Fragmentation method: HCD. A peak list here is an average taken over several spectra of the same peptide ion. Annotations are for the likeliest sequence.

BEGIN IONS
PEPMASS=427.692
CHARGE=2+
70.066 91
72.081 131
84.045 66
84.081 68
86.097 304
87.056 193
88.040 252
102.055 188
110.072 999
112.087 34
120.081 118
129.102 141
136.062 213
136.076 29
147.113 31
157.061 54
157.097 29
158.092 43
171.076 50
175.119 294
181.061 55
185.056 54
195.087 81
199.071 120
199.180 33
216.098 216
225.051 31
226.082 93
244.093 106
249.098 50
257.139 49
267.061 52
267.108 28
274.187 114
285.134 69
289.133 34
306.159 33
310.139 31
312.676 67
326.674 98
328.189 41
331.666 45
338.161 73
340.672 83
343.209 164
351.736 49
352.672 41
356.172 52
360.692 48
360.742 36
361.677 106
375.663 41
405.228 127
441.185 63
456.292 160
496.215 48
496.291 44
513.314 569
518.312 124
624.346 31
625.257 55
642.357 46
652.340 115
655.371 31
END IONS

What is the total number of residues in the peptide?
7 residues long.

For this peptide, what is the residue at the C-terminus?
Arginine (R)

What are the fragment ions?
175.119 (y1 +R); 274.187 (y2 +V); 441.185 (y3 +S(ph)); 244.093 (b2 +NE); 158.092 (y1-NH3); 343.209 (y3-H3PO4); 456.292 (y4-H3PO4); 513.314 (y5-H3PO4); 642.357 (y6-H3PO4); 226.082 (b2-H2O); 87.056 (a1); 216.098 (a2); 72.081 (immonium V); 84.045 (immonium E-H2O); 86.097 (immonium L/I); 102.055 (immonium E); 112.087 (immonium R-NH3)

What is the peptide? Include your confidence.
  NEGIS(ph)VR	confident

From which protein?
Lysine--tRNA ligase (lysS, P0A8N3), residues 264 to 270 (not unique: other genes encoding it, 1).

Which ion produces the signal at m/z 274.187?
Assignment for m/z 274.187: y2, i.e. the last 2 residues (VR), charge 1+.

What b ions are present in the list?
b2.

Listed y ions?
y1, y2 and y3.